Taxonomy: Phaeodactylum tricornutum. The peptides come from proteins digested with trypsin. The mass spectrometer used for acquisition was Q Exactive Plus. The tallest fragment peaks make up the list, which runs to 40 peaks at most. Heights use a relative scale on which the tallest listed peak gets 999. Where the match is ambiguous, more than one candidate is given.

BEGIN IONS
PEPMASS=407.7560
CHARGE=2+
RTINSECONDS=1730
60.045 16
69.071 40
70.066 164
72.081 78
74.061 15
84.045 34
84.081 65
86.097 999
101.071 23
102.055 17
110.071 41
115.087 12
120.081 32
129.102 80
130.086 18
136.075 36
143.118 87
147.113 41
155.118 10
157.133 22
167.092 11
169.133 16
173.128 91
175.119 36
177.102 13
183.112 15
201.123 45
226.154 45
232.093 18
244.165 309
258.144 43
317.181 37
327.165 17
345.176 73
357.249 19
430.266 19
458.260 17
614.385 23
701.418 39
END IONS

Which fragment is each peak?
* 60.05 = imm. S
* 70.07 = imm. P
* 84.08 = imm. K-17
* 86.10 = imm. L/I
* 129.10 = y1-18
* 130.09 = y1-17
* 147.11 = y1
* 173.13 = a2
* 183.11 = b2-18
* 201.12 = b2
* 226.15 = y2-18
* 232.09 = int(SSG)
* 244.17 = y2
* 258.14 = int(SGL)
* 317.18 = a4
* 327.17 = b4-18
* 345.18 = b4
* 357.25 = y3
* 430.27 = a5
* 458.26 = b5
* 614.39 = y6
* 701.42 = y7

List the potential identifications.
ISSGLIPK, confident

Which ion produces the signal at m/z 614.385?
The ion y6 gives the peak at m/z 614.385; it corresponds to the last 6 residues (SGLIPK), charge 1+.

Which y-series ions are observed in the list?
y1, y2, y3, y6 and y7.

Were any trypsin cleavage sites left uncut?
Missed cleavages: none.

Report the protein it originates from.
WW domain-containing protein (PHATR_43786, B5Y5W1), residues 171 to 178.